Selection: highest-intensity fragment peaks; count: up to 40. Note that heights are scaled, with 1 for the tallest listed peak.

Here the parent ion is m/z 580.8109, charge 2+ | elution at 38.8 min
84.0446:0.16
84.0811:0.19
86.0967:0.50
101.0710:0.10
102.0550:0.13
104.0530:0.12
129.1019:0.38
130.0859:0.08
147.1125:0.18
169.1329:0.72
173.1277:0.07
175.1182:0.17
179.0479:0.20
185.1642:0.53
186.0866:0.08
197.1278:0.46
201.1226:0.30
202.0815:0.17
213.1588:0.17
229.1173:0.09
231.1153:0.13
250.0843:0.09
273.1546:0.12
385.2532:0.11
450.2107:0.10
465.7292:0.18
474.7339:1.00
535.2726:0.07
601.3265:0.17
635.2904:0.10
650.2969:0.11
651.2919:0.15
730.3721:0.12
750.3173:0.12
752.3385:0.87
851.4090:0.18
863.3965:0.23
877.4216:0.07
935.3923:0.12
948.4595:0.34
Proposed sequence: LVPVTSNSSEK
Estimated probability: 99%
Modified residues: none; Source protein: U3 small nucleolar RNA-associated protein 4 homolog (UTP4, Q969X6); Order not fixed by the main ion series: L1-V2, S6-E10
Fragment matches:
84.0446:0.16 immonium E-H2O
84.0811:0.19 immonium K-NH3
86.0967:0.50 immonium L/I
101.0710:0.10 ?
102.0550:0.13 immonium E
104.0530:0.12 ?
129.1019:0.38 y1-H2O
130.0859:0.08 y1-NH3
147.1125:0.18 y1
169.1329:0.72 internal VP-CO
173.1277:0.07 internal VT-CO
175.1182:0.17 ?
179.0479:0.20 ?
185.1642:0.53 a2
186.0866:0.08 ?
197.1278:0.46 internal VP
201.1226:0.30 internal VT
202.0815:0.17 internal SN
213.1588:0.17 b2
229.1173:0.09 ?
231.1153:0.13 ?
250.0843:0.09 ?
273.1546:0.12 ?
385.2532:0.11 ?
450.2107:0.10 ?
465.7292:0.18 y9-H2O^2
474.7339:1.00 y9^2
535.2726:0.07 ?
601.3265:0.17 ?
635.2904:0.10 ?
650.2969:0.11 ?
651.2919:0.15 y6
730.3721:0.12 ?
750.3173:0.12 ?
752.3385:0.87 y7
851.4090:0.18 y8
863.3965:0.23 ?
877.4216:0.07 ?
935.3923:0.12 ?
948.4595:0.34 y9
Probably mixed in: SKGESNQMNLDTASEK (3+, m/z 580.27): b3 (273.1546); y5 (535.2726); y6 (650.2969); y8 (877.4216)

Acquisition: Species sampled: Homo sapiens. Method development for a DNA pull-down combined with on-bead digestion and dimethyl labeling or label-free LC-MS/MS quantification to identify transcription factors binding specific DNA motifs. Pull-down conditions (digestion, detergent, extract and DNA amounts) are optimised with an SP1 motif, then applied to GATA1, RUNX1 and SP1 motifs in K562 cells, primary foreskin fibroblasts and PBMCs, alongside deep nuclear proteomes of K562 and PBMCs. Conditions of this sample: strain: K562; treatment: none (nuclear proteome); extract: nuclear extract, FASP digest; method: label-free, UPS2 spike-in. These are HCD spectra.